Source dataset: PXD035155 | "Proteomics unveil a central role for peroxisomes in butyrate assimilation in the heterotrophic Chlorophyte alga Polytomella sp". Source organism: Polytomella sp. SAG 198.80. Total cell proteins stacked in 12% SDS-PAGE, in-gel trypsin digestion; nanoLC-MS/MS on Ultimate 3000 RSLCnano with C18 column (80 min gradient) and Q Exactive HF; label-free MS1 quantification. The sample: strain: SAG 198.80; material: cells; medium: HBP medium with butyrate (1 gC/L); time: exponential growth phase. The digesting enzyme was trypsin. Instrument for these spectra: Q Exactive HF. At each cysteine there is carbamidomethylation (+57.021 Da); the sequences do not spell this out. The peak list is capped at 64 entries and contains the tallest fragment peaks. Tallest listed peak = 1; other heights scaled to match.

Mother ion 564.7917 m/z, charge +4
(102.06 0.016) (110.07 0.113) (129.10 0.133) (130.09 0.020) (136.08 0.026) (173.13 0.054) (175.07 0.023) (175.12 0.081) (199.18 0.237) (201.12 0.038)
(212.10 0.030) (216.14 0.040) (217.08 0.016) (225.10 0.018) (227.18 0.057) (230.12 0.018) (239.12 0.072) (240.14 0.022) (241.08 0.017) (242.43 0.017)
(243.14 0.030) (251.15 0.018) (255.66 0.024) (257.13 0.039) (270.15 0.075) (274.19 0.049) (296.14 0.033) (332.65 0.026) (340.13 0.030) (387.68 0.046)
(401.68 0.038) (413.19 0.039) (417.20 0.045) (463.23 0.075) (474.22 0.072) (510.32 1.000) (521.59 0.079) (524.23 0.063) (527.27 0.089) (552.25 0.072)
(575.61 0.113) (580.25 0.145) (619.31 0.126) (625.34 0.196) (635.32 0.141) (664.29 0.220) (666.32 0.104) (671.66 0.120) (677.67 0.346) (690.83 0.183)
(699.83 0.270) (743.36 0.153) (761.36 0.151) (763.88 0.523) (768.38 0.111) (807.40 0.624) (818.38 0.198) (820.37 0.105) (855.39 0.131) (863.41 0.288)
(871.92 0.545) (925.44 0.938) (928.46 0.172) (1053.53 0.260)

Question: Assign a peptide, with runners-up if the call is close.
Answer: IISSIESKEESKGNEDHVVR
Chance of being right: 99%

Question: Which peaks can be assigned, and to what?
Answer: 510.32 = y4; 925.44 = y8; 807.40 = y14^2; 871.92 = y15^2; 763.88 = y13^2; 863.41 = y15-17^2; 699.83 = y12^2; 1053.53 = y9; 199.18 = a2; 625.34 = y5; 690.83 = y12-18^2; 928.46 = y16^2; 635.32 = y11^2; 619.31 = y16^3; 110.07 = immonium H; 527.27 = y9^2; 175.12 = y1; 463.23 = y8^2; 474.22 = int(ESKE); 227.18 = b2; 173.13 = int(IS-28); 274.19 = y2; 417.20 = int(SSIE); 216.14 = int(SK); 201.12 = int(IS); 243.14 = int(IE); 255.66 = y4^2; 175.07 = int(SS); 217.08 = int(ES); 102.06 = immonium E

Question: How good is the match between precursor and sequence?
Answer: Calc. m/z 564.7921, error -0.7 ppm.

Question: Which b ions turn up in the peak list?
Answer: b2.

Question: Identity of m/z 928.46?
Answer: The identity of the m/z 928.46 peak is y16^2: the last 16 residues (IESKEESKGNEDHVVR), charge 2+.

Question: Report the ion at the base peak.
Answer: The signal at m/z 510.32 corresponds to y4, namely the last 4 residues (HVVR), charge 1+.